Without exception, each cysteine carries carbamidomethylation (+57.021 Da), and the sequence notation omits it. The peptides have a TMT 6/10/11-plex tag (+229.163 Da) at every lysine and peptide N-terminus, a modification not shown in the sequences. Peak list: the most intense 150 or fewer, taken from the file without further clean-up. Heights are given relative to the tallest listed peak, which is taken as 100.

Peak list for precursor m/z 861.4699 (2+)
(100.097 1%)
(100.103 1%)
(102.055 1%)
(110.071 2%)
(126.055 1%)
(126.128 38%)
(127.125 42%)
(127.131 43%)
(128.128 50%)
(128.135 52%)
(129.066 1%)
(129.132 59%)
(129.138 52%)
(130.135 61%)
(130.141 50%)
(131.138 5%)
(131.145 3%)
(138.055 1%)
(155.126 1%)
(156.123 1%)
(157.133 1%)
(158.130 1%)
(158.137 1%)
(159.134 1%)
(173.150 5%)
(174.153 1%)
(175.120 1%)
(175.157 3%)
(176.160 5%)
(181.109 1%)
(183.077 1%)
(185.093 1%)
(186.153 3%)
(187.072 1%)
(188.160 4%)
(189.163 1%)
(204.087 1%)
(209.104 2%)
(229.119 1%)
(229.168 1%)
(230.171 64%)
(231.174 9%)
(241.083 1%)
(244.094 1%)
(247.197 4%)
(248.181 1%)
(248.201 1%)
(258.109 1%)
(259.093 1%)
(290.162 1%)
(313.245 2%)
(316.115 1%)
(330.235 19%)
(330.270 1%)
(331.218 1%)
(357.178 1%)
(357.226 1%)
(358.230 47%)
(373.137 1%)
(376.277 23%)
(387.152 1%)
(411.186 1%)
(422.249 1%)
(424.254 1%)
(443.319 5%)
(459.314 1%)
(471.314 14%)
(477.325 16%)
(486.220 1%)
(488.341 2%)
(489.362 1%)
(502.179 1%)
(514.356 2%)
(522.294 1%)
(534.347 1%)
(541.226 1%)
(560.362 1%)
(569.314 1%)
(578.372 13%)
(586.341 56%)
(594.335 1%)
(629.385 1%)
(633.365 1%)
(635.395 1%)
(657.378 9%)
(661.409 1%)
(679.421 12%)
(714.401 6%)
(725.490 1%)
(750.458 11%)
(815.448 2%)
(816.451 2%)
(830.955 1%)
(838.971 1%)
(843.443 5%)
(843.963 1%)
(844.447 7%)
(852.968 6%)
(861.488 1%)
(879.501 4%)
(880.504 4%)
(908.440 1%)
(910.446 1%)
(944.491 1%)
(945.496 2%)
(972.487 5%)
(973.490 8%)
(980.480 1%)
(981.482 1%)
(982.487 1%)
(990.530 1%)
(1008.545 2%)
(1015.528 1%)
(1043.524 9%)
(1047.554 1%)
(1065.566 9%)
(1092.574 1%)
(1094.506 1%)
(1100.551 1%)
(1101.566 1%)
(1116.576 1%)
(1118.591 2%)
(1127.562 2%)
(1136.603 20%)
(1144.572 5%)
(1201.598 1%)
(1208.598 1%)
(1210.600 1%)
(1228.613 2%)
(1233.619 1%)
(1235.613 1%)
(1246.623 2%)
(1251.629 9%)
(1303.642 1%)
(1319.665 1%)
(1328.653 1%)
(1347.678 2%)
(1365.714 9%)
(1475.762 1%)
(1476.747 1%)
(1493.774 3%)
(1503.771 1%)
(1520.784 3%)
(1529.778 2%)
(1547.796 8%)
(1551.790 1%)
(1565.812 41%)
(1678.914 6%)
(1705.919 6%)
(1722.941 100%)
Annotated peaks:
ion	m/z
immonium E	102.06
reporter ion	126.13
reporter ion	127.13
reporter ion	127.13
reporter ion	128.13
reporter ion	128.14
AG internal	129.07
reporter ion	129.13
reporter ion	129.14
reporter ion	130.14
reporter ion	130.14
reporter ion	131.14
reporter ion	131.15
DA internal	187.07
LD internal	229.12
cleaved tag	230.17
cleaved tag isotope	231.17
EE-H2O internal	241.08
DAG internal	244.09
AGE internal	258.11
EE internal	259.09
GEE internal	316.12
a1	330.24
LDAG internal	357.18
b1	358.23
DAGE internal	373.14
y1	376.28
AGEE internal	387.15
a2	443.32
y2-H2O	459.31
b2	471.31
y2	477.33
y3-H2O	560.36
b3-NH3	569.31
y3	578.37
b3	586.34
a4	629.39
b4	657.38
y4-H2O	661.41
y4	679.42
b5	714.40
y5	750.46
a6	815.45
b6	843.44
y6	879.50
a7	944.49
b7	972.49
y7-H2O	990.53
y7	1008.55
a8	1015.53
b8	1043.52
y8-H2O	1047.55
y8	1065.57
a9	1116.58
y9-H2O	1118.59
y9	1136.60
b9	1144.57
y10-H2O	1233.62
y10	1251.63
b11-H2O	1328.65
y11-NH3	1347.68
Best candidate: QLDAGEEATTTK
Estimated probability: 0.99
Alternative assignments: none in contention
PTMs: only the fixed ones | Molecular formula: C67[13C]8H126N16[15N]2O27 | Monoisotopic mass: 1720.9249 Da | Error: +0.2 ppm | Taxon: Homo sapiens | Observed mass: 1720.925 Da

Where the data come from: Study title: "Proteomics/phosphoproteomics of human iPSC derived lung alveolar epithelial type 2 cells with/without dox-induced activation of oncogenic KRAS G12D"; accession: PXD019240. The sample under study is from Homo sapiens. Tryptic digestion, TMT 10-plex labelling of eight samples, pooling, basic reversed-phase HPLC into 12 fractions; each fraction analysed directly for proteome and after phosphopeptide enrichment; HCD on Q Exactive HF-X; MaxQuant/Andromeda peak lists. The protease used was trypsin. Instrument of acquisition: Q Exactive HF-X. Peaks come from MaxQuant's processed lists, in which most multiply charged fragments are given as 1+.